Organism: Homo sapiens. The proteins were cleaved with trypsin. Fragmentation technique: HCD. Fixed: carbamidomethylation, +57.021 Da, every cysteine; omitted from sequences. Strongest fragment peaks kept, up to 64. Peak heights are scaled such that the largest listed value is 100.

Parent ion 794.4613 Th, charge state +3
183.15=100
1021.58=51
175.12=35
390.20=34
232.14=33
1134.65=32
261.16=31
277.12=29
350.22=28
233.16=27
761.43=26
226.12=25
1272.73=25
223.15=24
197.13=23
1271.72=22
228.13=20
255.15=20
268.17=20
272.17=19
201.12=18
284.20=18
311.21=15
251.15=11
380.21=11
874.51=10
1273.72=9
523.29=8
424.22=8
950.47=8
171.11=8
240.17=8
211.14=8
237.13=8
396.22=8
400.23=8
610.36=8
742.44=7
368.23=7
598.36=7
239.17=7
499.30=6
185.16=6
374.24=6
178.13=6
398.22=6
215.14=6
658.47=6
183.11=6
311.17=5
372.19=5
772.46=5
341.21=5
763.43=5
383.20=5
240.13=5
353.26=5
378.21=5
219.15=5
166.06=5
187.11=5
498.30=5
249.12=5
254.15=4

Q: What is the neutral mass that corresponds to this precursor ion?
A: Mass (neutral) 2380.362 Da, computed as (m/z − 1.00728) × 3.

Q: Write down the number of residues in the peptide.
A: Length: 21 residues.

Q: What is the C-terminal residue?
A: R, arginine.

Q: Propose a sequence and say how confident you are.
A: {"AGPIGILFELVHIFLYVVQPR": "secure"}

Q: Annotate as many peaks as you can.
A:
mz,ion
175.12,y1
226.12,b3
255.15,y2-17
268.17,int(GPI)
272.17,y2
284.20,int(IGI)
350.22,int(LVH)
368.23,a5
372.19,int(LFE-18)
374.24,int(ILF)
378.21,b5-18
383.20,y3-17
390.20,int(LFE)
396.22,b5
398.22,int(HIF)
400.23,y3
424.22,int(FLY)
499.30,y4
523.29,int(FLYV)
598.36,y5
742.44,y12^2
761.43,y6
874.51,y7
1021.58,y8
1134.65,y9
1271.72,y10